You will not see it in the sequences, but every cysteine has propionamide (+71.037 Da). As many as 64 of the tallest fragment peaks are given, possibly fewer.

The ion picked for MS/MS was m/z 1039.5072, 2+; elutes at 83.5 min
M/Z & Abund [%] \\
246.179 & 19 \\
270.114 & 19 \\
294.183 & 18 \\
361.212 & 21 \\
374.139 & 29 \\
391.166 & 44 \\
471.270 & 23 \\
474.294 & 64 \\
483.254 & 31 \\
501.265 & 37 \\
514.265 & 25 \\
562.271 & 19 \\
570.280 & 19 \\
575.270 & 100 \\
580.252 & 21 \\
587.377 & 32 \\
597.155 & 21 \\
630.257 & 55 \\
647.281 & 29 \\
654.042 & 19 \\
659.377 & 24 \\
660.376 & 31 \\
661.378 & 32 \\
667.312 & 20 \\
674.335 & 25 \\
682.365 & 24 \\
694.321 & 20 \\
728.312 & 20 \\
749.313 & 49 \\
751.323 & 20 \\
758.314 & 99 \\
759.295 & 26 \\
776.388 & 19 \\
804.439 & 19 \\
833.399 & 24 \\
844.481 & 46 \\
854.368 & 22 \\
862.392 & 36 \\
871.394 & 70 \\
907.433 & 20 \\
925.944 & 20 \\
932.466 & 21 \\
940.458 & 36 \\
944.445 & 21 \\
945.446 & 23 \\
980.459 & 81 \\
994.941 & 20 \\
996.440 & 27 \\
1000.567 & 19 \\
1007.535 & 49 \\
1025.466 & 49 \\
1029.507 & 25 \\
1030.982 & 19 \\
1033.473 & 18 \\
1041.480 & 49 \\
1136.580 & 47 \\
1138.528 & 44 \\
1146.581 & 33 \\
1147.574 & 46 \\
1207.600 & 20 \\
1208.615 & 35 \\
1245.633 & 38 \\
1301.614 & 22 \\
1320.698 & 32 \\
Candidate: (fo)-DVMQQQLAEYQELLDVK, 0.65; alternatively none of these, 0.35
Measured neutral mass: 2077.000 Da
Peak labels: 246.179 -> y2 | 361.212 -> y3 | 374.139 -> b3 | 474.294 -> y4 | 587.377 -> y5 | 630.257 -> b5 | 758.314 -> b6 | 844.481 -> y7 | 854.368 -> b7-NH3 | 871.394 -> b7 | 1007.535 -> y8 | 1030.982 -> precursor-NH3(2+) | 1136.580 -> y9 | 1207.600 -> y10 | 1320.698 -> y11

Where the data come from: Organism: Homo sapiens. Experimental condition: material: cerebral cortex; clinical group: chronic traumatic encephalopathy; extract: sarkosyl-insoluble fraction. Digestion: trypsin. Measurements were performed with timsTOF Pro as the instrument.